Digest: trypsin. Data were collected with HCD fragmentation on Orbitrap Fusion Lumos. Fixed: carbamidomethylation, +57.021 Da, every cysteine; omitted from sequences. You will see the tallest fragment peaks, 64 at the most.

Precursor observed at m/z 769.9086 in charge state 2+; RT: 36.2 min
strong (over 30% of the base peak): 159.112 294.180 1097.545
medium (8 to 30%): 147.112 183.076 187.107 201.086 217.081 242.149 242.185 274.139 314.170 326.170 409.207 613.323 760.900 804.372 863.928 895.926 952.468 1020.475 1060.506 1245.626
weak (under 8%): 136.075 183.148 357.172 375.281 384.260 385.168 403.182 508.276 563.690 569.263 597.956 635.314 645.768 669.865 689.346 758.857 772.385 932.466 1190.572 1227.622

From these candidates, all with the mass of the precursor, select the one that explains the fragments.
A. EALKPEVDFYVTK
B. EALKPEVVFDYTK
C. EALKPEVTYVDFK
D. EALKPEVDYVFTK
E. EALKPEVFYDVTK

EALKPEVTYVDFK, labeled C. b and y ion matches: 7 for A, 7 for B, 11 for C, 7 for D and 7 for E.

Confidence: 0.99
Annotated peaks: immonium Y = 136.075, y(1) = 147.112, b(2)-H2O = 183.076, b(2) = 201.086, int(LK) = 242.185, y(2) = 294.180, b(3) = 314.170, b(6)-NH3^2+ = 326.170, y(3) = 409.207, y(4) = 508.276, y(10)^2+ = 613.323, y(11)^2+ = 669.865, int(PEVTYV) = 689.346, precursor-H2O^2+ = 760.900, y(6) = 772.385, y(9) = 1097.545, b(11)-H2O = 1227.622, b(11) = 1245.626